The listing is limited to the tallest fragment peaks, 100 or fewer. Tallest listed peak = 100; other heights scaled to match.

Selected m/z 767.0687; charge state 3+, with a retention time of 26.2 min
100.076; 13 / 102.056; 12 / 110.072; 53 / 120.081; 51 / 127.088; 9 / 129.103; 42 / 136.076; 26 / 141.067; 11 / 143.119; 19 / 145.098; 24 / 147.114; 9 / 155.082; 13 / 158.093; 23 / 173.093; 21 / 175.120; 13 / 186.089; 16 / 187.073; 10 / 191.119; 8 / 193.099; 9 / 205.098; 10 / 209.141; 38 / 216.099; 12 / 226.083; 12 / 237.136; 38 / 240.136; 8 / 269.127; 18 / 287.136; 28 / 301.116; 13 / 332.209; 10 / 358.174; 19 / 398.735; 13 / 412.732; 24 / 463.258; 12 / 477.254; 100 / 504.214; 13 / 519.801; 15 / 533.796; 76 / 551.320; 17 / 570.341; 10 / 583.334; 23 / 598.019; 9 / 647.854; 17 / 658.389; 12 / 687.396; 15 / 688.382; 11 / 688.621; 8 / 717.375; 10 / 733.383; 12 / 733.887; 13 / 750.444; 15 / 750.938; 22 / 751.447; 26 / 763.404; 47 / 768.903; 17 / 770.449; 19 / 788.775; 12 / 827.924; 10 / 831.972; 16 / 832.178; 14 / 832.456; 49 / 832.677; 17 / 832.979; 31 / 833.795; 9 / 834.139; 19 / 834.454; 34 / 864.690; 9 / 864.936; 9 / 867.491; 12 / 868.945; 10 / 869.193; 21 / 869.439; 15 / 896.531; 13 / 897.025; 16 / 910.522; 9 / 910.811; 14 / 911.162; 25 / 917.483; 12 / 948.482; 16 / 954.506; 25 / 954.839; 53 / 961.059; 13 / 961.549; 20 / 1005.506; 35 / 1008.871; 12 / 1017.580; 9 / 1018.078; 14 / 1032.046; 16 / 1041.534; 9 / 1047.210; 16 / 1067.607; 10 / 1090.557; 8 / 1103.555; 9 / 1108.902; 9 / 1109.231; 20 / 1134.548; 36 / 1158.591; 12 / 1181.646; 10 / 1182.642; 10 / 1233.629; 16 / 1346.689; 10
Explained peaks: {"immonium E": 102.06, "immonium H": 110.07, "y1-H2O": 129.10, "immonium Y": 136.08, "y1": 147.11, "a2": 209.14, "b2": 237.14, "internal EGN": 301.12, "b3-H2O": 332.21, "b7(2+)": 412.73, "b8(2+)": 477.25, "internal PDYQ": 504.21, "b9(2+)": 533.80, "y4": 551.32, "b10(2+)": 583.33, "b11(2+)": 647.85, "b6": 687.40, "b13(2+)": 733.38, "b13(2+)+i": 733.89, "y6": 763.40, "b14(2+)": 768.90, "y8": 948.48, "y9": 1005.51, "y18(2+)": 1032.05, "y10": 1134.55, "y11": 1233.63, "y12": 1346.69}
Ranked matches:
#1 HVLHTVHELVEGNAPDYQIK	very strong
Modified residues: none; Calculated mass: 2298.1757 Da; Matched intensity: 39%; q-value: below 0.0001; Source protein: Carbon monoxide dehydrogenase (DEACI_1305, A0A8S0WZ83); Organism: Acididesulfobacillus acetoxydans; Observed mass: 2298.184 Da; Stretches of unproven order: H1-V2, L3-V6, P15-D16, Y17-I19

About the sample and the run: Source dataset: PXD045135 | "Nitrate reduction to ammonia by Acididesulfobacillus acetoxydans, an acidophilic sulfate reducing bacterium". Sample organism: Acididesulfobacillus acetoxydans. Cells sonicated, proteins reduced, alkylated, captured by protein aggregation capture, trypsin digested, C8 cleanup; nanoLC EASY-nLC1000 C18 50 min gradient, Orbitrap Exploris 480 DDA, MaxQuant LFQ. Sample conditions: strain: DSM 29876; material: cells; medium: anoxic basal medium with glycerol and yeast extract; time: mid-exponential phase; treatment: sulfate as electron acceptor (20 mM sulfate). Enzyme used for proteolysis: trypsin. Note that the data were acquired on Orbitrap Exploris 480 with HCD fragmentation.